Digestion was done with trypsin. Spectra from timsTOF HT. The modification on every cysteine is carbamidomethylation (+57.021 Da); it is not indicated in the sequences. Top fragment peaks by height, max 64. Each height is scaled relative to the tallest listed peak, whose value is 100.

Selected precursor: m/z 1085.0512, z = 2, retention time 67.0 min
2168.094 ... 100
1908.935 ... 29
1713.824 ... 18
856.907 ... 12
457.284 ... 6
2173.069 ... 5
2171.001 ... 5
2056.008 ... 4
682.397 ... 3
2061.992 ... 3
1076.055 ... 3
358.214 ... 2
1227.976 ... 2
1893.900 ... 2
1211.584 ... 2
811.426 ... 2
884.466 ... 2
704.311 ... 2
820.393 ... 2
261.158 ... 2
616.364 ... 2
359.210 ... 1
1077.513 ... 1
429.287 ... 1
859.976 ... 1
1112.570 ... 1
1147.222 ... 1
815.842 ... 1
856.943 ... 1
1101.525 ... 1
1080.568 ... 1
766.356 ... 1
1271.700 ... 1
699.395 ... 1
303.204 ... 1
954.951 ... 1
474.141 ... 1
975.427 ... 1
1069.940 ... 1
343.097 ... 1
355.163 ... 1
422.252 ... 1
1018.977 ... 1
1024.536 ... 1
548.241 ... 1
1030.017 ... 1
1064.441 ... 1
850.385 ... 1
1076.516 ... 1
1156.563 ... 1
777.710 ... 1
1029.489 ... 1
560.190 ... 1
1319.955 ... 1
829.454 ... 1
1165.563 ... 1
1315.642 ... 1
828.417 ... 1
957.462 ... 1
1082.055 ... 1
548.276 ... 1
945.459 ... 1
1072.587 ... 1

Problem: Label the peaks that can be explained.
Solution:
m/z 548.28: y4
m/z 766.36: y6
m/z 1211.58: y10
m/z 856.91: y15^2
m/z 1908.94: y17
m/z 2056.01: y18
m/z 261.16: b2
m/z 358.21: b3
m/z 457.28: b4
m/z 682.40: b7
m/z 829.45: b8
m/z 429.29: a4
m/z 1076.06: prec-H2O^2
m/z 1076.52: prec-NH3^2

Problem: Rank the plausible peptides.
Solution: LFPVPGAFELNFASMQLCK
Chance of being right: 0.99
Alternatives: none in contention

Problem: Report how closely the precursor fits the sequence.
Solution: Using the theoretical m/z of 1085.0472, one obtains an error of +3.7 ppm.

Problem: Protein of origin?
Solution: 6,7-dimethyl-8-ribityllumazine synthase (ribH, A0A3M7LFM8), residues 57 to 75.

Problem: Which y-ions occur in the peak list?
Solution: y4, y6, y10, y15, y17 and y18.

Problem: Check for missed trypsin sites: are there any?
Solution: None.